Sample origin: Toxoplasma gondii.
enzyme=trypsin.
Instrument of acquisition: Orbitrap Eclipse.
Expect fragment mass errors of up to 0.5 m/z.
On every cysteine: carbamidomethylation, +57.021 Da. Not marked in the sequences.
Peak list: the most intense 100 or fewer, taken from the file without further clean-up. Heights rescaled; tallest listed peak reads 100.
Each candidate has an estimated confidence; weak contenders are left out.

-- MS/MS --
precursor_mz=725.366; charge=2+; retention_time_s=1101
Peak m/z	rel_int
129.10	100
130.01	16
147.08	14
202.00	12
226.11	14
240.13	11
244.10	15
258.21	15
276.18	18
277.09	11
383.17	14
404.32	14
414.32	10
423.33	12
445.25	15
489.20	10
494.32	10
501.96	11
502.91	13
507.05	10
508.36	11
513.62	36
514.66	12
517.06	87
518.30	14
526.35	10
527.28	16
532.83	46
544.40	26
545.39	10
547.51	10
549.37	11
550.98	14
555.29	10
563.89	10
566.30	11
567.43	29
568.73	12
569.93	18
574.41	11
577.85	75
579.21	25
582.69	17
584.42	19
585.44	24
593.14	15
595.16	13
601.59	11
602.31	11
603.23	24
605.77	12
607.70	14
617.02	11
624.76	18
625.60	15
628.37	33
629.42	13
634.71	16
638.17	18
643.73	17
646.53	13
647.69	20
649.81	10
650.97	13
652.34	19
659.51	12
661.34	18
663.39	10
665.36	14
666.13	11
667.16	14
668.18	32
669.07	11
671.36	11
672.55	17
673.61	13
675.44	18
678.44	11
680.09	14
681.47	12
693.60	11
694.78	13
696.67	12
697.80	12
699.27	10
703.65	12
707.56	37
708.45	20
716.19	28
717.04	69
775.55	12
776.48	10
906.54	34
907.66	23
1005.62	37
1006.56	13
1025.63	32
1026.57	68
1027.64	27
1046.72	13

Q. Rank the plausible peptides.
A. NSDKVMEELKEK
Confidence: very high

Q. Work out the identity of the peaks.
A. 147.08: y1+ | 276.18: y2+ | 404.32: y3+ | 646.53: y5+ | 775.55: y6+ | 906.54: y7+ | 1005.62: y8+ | 202.00: b2+ | 445.25: b4+ | 544.40: b5+ | 675.44: b6+ | 129.10: y1-H2O+ | 526.35: b5-H2O+ | 527.28: b5-NH3+ | 545.39: b5+ isotope | 907.66: y7+ isotope | 1006.56: y8+ isotope

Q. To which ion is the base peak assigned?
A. At m/z 129.10: y1-H2O+, corresponding to the last residue (K), charge 1+ after loss of water.